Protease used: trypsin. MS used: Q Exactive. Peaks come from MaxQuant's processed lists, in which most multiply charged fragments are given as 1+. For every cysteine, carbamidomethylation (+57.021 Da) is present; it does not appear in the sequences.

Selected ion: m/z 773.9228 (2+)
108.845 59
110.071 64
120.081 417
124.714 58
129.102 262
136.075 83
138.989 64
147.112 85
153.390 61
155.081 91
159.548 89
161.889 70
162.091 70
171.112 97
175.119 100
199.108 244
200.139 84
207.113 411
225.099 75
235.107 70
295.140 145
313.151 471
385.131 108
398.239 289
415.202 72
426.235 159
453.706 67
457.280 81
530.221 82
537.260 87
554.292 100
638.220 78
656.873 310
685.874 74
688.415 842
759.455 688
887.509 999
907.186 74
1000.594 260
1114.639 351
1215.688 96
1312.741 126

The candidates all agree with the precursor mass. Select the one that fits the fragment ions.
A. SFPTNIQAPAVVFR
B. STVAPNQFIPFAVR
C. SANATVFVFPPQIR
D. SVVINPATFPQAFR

A
b and y ion matches: 10 for A, 1 for B, 1 for C and 1 for D.

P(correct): 99%
Identified fragments:
- 175.119: y1
- 688.415: y6
- 759.455: y7
- 887.509: y8
- 1000.594: y9
- 1114.639: y10
- 1215.688: y11
- 1312.741: y12
- 656.873: y12 2+
- 235.107: b2
- 415.202: b4-H2O
- 530.221: b5-NH3
- 207.113: a2
- 171.112: internal-AV
- 199.108: internal-PT
- 295.140: internal-PTN-H2O
- 313.151: internal-PTN
- 426.235: internal-PTNI
- 554.292: internal-PTNIQ
- 120.081: imm F